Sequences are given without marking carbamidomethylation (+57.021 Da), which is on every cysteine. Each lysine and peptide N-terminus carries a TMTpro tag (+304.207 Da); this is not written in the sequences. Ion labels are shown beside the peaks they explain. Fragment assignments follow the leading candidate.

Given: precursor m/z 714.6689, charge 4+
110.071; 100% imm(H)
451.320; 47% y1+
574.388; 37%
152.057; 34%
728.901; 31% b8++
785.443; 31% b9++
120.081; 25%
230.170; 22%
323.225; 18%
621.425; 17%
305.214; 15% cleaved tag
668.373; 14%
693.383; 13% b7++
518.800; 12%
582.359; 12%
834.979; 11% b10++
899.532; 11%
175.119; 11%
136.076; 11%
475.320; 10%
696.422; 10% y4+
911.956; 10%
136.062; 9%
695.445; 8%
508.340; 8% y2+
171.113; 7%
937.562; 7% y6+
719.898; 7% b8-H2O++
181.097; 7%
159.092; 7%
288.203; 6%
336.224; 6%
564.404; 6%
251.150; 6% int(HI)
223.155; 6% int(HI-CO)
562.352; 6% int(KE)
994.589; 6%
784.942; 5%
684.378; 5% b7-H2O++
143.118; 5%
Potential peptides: {"TKEEMASALVHILQSTGK": "90%"}
Modified residues: only the fixed ones
Calculated mass: 2854.6408 Da
Precursor error: +2.0 ppm
Intensity explained: 49%
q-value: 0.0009
Organism: Homo sapiens
Residues whose order the peaks leave open: T1-S7, H11-I12, L13-Q14, S15-T16
Probably co-isolated: GLVPPMHLADILMK (3+), giving 475.320 b2+ | 574.388 b3+ | 582.359 y2+ | 695.445 y3+ | 899.532 b6+ | 994.589 y6+

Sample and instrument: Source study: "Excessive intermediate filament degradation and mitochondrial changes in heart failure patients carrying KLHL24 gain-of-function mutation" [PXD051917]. In terms of species, the sample is from Homo sapiens. Protein cleavage by trypsin. Run on Orbitrap Exploris 480, fragmented with HCD.